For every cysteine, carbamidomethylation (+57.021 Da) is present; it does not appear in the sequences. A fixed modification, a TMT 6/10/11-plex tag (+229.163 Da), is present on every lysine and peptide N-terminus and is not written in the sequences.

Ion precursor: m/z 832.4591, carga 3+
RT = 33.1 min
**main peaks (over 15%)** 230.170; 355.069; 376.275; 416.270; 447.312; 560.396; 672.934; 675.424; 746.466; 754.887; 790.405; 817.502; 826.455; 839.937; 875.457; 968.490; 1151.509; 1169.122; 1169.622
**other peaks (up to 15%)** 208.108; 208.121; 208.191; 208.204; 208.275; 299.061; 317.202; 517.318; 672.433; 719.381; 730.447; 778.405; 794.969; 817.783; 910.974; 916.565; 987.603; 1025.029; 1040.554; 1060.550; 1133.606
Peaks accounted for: y1 +K at 376.275; y2 +A at 447.312; y3 +L at 560.396; y4 +D at 675.424; y5 +A at 746.466; y6 +A at 817.502; y7 +V at 916.565; y8 +A at 987.603; y9(2+) +K at 672.934; y10(2+) +D at 730.447; y11(2+) +E at 794.969; y15(2+) at 1040.554; b1 +S at 317.202; b2 +V at 416.270; b3 +T at 517.318; b8 at 1151.509; b9(2+) +K at 754.887; b10(2+) +A at 790.405; b11(2+) +V at 839.937; b12(2+) +A at 875.457; b13(2+) +A at 910.974; b14(2+) +D at 968.490; b15(2+) +L at 1025.029; b16(2+) +A at 1060.550; precursor-18(3+) at 826.455; cleaved tag at 230.170
Plausible peptides:
  SVTCTEEDKAVAADLAK, 99%
Chemical formula: C98[13C]12H186N23[15N]3O36S
Calculated mass: 2494.3557 Da
Precursor error: -0.1 ppm
Bonds covered: 14 of 16
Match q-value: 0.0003
Order taken from the database: C4-E6

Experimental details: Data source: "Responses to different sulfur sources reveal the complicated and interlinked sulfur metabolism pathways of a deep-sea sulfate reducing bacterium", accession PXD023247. The sample was taken from Oceanidesulfovibrio marinus. Sample details: run type: fraction series; strain: CS1; material: cells. Protease for the digest: trypsin. Fragmentation: HCD; instrument: Q Exactive Plus.